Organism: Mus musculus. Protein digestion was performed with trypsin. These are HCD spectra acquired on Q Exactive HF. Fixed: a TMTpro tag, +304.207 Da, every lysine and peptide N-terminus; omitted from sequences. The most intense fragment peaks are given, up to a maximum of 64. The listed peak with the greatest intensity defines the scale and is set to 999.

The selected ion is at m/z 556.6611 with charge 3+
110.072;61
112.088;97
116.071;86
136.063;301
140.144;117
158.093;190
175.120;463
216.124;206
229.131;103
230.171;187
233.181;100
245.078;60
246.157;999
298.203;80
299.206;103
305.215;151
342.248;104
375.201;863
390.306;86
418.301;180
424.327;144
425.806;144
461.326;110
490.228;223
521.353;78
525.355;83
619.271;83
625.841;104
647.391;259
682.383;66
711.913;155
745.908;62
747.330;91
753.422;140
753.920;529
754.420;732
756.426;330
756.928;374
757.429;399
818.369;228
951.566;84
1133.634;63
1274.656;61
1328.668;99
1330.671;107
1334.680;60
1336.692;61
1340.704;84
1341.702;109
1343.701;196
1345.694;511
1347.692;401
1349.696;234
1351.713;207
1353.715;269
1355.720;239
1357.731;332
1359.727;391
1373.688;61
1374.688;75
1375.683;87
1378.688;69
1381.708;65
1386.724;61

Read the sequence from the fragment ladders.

Neutral precursor mass: 1666.961 Da, from m/z 556.6611 at charge 3+.

y series, C-terminal residue first, counted from water plus a proton (19.018):
y1 175.120: +156.102 = R
y2 246.157: +71.037 = A
y3 375.201: +129.044 = E
y4 490.228: +115.027 = D
y5 619.271: +129.043 = E
y6 747.330: +128.059 = Q
y7 818.369: +71.039 = A
Delta mass, final y ion to intact peptide (MH+): 849.60 = tentatively K(+304.21) + L/I, after taking off the terminal +304.21, order unknown

The steps fix {849.60}AQEDEAR, where a mass stands for residues that they leave open.

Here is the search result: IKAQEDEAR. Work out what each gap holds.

The gap of 849.60 is [+304.2071]-IK[+304.2071], calculated 849.593.
Calculated mass 1666.950 Da; observed 1666.961 Da.

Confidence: very strong, 99%
Ions assigned: y1 at 175.120 | y2 at 246.157 | y3 at 375.201 | y4 at 490.228 | y5 at 619.271 | y6 at 747.330 | y7 at 818.369 | y8++ at 625.841 | b1 at 418.301 | b2++ at 425.806 | b3++ at 461.326 | b4++ at 525.355 | b6++ at 647.391 | b7++ at 711.913 | y1-NH3 at 158.093 | y2-NH3 at 229.131 | a1 at 390.306 | imm R-NH3 at 112.088 | tag ion at 305.215